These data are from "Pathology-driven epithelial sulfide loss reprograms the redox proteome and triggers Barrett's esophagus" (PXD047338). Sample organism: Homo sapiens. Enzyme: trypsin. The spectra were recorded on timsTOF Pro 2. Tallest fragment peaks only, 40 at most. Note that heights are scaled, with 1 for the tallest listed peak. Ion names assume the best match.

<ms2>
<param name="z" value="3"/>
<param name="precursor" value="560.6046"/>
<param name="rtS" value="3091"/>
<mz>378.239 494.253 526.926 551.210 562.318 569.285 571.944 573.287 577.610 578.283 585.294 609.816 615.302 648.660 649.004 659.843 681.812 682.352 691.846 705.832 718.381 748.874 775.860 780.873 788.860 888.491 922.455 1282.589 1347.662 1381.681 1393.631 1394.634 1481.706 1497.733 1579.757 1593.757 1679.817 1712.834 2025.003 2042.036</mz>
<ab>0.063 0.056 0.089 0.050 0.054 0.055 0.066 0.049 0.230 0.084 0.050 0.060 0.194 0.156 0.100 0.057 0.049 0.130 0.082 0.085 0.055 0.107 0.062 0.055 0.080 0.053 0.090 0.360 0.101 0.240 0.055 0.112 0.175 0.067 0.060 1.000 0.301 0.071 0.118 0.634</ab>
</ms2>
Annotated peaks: 1282.589 is y11; 705.832 is y12^2+ +Q; 1481.706 is y13 +A; 526.926 is y14^3+ +P; 1393.631 is y12-NH3; 780.873 is y14-H2O^2+
Suggested sequence: TPAQFDADELRAAM(ox)K (60%)
Measured neutral mass: 1678.792 Da